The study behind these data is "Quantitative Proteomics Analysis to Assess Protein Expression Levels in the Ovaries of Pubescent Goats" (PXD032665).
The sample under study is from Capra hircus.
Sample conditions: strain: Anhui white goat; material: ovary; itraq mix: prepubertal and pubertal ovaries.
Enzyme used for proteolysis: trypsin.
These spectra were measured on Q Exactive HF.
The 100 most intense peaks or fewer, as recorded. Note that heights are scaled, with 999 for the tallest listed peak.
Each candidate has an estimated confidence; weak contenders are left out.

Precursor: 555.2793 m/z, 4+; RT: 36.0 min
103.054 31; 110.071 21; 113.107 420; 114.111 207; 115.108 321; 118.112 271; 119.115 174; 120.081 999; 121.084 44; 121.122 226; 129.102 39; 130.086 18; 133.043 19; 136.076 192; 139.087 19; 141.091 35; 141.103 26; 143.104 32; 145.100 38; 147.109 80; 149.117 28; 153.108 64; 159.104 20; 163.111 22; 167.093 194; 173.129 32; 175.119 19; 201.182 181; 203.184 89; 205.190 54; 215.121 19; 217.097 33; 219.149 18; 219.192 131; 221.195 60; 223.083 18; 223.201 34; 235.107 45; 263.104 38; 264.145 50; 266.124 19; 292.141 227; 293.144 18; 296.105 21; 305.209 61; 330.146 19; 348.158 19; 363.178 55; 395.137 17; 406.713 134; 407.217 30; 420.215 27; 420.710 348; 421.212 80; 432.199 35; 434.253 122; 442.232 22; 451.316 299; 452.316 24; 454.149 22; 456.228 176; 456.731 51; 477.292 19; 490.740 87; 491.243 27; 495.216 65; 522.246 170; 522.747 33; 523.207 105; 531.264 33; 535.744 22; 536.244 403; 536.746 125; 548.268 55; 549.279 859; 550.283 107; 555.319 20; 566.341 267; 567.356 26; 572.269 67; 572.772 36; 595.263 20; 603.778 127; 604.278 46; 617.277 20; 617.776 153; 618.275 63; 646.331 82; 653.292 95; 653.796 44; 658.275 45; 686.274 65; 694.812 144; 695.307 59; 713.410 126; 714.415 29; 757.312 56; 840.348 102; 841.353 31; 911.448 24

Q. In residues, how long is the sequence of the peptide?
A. The peptide is 13 residues long.

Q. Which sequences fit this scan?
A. (+304.21)-EDPH(+57.02)AC(+57.02)YATVFDK(+304.21) (90%)

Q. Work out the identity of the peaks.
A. 110.07 immonium H; 113.11 reporter; 114.11 reporter; 115.11 reporter; 118.11 reporter; 119.12 reporter; 121.12 reporter; 133.04 immonium C(cam); 136.08 immonium Y; 235.11 internal YA; 263.10 internal FD; 264.15 internal PH(+57.02)-CO; 266.12 internal H(+57.02)A; 292.14 internal PH(+57.02); 293.14 internal PH(+57.02) M+1; 305.21 intact tag; 363.18 internal PH(+57.02)A; 395.14 internal AC(+57.02)Y; 420.71 b4 2+; 421.21 b4 2+ M+1; 434.25 b1; 451.32 y1; 452.32 y1 M+1; 456.23 b5 2+; 456.73 b5 2+ M+1; 523.21 internal PH(+57.02)AC(+57.02); 531.26 b2-H2O; 536.24 b6 2+; 536.75 b6 2+ M+1; 549.28 b2; 550.28 b2 M+1; 566.34 y2; 617.78 b7 2+; 618.28 b7 2+ M+1; 646.33 b3; 653.29 b8 2+; 653.80 b8 2+ M+1; 694.81 b9-H2O 2+; 713.41 y3; 714.42 y3 M+1; 911.45 b5

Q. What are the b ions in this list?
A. b1, b2, b3, b4, b5, b6, b7 and b8.